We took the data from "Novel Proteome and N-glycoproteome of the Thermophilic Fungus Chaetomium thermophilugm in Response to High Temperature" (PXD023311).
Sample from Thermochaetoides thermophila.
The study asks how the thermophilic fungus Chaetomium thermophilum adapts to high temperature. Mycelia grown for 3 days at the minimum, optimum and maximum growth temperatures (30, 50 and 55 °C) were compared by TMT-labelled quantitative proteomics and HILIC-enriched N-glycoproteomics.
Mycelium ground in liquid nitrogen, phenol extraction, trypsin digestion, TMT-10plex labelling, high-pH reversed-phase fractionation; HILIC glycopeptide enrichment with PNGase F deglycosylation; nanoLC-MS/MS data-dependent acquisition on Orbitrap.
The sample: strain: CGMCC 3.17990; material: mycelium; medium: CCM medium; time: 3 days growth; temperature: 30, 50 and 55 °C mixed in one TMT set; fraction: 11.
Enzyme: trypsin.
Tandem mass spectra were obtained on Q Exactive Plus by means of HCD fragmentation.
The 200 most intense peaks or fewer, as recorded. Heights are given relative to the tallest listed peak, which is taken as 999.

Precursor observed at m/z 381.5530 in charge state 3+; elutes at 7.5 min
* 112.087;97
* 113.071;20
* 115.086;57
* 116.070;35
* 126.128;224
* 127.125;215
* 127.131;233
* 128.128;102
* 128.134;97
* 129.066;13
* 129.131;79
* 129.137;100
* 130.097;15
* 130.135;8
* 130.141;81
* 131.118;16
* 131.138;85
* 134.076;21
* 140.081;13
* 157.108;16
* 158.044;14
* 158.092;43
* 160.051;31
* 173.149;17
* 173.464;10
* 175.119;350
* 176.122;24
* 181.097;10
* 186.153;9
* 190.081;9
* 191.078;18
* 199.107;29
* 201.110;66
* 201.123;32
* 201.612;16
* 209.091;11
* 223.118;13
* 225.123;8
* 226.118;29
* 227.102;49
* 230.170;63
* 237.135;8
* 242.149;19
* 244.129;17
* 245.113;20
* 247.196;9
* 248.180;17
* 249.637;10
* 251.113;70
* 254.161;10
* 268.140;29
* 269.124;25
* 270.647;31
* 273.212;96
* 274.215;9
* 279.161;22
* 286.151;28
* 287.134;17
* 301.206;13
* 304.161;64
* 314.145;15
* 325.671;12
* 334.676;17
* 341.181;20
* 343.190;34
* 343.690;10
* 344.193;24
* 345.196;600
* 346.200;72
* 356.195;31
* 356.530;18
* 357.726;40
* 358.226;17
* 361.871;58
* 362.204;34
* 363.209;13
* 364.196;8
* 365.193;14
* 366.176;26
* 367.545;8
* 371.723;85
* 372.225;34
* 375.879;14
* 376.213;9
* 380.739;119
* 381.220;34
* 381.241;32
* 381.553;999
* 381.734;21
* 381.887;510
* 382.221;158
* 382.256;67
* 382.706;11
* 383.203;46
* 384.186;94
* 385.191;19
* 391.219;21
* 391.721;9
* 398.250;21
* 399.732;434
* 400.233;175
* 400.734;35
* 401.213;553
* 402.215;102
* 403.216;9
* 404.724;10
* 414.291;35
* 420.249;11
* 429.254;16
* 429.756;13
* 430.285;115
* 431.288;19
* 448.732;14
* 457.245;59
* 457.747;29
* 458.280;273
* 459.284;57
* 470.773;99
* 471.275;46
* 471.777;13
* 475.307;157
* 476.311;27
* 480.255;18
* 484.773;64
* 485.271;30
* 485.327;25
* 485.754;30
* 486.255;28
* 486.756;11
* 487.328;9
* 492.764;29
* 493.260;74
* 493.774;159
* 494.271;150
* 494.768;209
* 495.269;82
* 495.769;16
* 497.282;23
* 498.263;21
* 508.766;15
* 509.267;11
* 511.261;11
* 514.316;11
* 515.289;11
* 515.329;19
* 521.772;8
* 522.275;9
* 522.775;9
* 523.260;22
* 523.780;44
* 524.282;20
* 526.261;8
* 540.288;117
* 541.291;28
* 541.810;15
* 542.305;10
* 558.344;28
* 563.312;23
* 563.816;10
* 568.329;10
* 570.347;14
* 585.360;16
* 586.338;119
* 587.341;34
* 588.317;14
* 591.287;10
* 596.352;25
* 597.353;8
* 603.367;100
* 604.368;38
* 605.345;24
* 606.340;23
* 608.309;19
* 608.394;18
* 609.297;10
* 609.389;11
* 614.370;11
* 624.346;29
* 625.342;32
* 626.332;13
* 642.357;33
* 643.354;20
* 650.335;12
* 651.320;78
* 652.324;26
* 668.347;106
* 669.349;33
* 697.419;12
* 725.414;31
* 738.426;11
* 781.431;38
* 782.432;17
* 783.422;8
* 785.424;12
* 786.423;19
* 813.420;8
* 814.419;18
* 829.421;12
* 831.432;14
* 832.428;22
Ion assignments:
y1 +R: 175.119
y2 +E: 304.161
y3 +P: 401.213
y3 2+: 201.110
y4 2+ +R: 279.161
y5 2+ +Q: 343.190
y6 2+ +L: 399.732
b1 +[TMT6plex]-D: 345.196
b2 +L: 458.280
b3 +Q: 586.338
b4 2+ +R: 371.723
b5 2+ +P: 420.249
b6 2+ +E: 484.773
y1-H2O: 157.108
y1-NH3: 158.092
y2-H2O: 286.151
y2-NH3: 287.134
y3-H2O: 383.203
y3-NH3: 384.186
y4-NH3: 540.288
y4-NH3 2+: 270.647
y5-NH3: 668.347
y5-NH3 2+: 334.676
y6-NH3: 781.431
y6-NH3 2+: 391.219
b3-H2O: 568.329
b4-NH3: 725.414
a2: 430.285
a3: 558.344
precursor-NH3 3+: 375.879
precursor 3+: 381.553
internal PE-CO: 199.107
internal PE-H2O: 209.091
internal PE: 227.102
internal LQ: 242.149
internal RP: 254.161
internal QRP: 382.221
internal LQR: 398.250
internal QRPE: 511.261
immonium R-NH3: 112.087
cleaved tag: 230.170
tag reporter: 126.128
tag reporter: 127.125
tag reporter: 127.131
tag reporter: 128.128
tag reporter: 128.134
tag reporter: 129.131
tag reporter: 129.137
tag reporter: 130.135
tag reporter: 130.141
tag reporter: 131.138
y1 iso1: 176.122
y3 2+ iso1: 201.612
y5 2+ iso1: 343.690
b1 iso1: 346.200
b4 2+ iso1: 372.225
precursor-NH3 3+ iso1: 376.213
precursor 3+ iso1: 381.887
y3-NH3 iso1: 385.191
y6-NH3 2+ iso1: 391.721
y6 2+ iso1: 400.233
y6 2+ iso2: 400.734
y3 iso1: 402.215
y3 iso2: 403.216
a2 iso1: 431.288
b2 iso1: 459.284
b6 2+ iso1: 485.271
y4-NH3 iso1: 541.291
b3 iso1: 587.341
y5-NH3 iso1: 669.349
y6-NH3 iso1: 782.432
Putative peptide: [TMT6plex]-DLQRPER, very strong, 99%
Modifications: a TMT 6/10/11-plex tag on the N-terminus
Molecular formula: C45[13C]4H84N15[15N]O15
Calculated monoisotopic mass: 1141.6407 Da
Mass error: -3.0 ppm
Intensity explained: 67%
Bonds covered: 6 of 6
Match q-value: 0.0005
Stretches of unproven order: none